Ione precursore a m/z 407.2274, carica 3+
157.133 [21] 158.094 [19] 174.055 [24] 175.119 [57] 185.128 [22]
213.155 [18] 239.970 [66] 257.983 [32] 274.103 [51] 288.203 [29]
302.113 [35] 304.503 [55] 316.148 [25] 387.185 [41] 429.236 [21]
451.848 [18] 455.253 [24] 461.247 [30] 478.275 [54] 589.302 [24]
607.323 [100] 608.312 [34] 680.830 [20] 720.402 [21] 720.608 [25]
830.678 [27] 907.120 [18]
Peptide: LASDLLEW[Trp->Kynurenin]IR
Est. probability: 90%
PTMs: oxidation to kynurenine on W8
Elemental formula: C55H90N14O17
Calculated mass: 1218.6608 Da
Precursor mass error: -0.4 ppm
Share of listed intensity explained: 57%
Backbone bonds with an ion: 7 of 9
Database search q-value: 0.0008
Observed mass: 1218.660 Da
Residues whose order the peaks leave open: L1-A2, S3-D4
Peak annotations:
157.133 [21][a2] 158.094 [19][y1-NH3] 174.055 [24][?] 175.119 [57][y1] 185.128 [22][b2]
213.155 [18][?] 239.970 [66][?] 257.983 [32][?] 274.103 [51][int(ASD)] 288.203 [29][y2]
302.113 [35][?] 304.503 [55][?] 316.148 [25][int(SDL)] 387.185 [41][b4] 429.236 [21][int(SDLL)]
451.848 [18][?] 455.253 [24][?] 461.247 [30][y3-NH3] 478.275 [54][y3] 589.302 [24][y4-H2O]
607.323 [100][y4] 608.312 [34][?] 680.830 [20][?] 720.402 [21][y5] 720.608 [25][?]
830.678 [27][?] 907.120 [18][?]

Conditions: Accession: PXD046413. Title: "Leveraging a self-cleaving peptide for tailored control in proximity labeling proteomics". The biological source of the sample is Homo sapiens. For digestion, trypsin was used. Instrument for these spectra: Q Exactive HF. Multiply charged fragments may be listed at their singly charged m/z, since the data were charge-deconvoluted.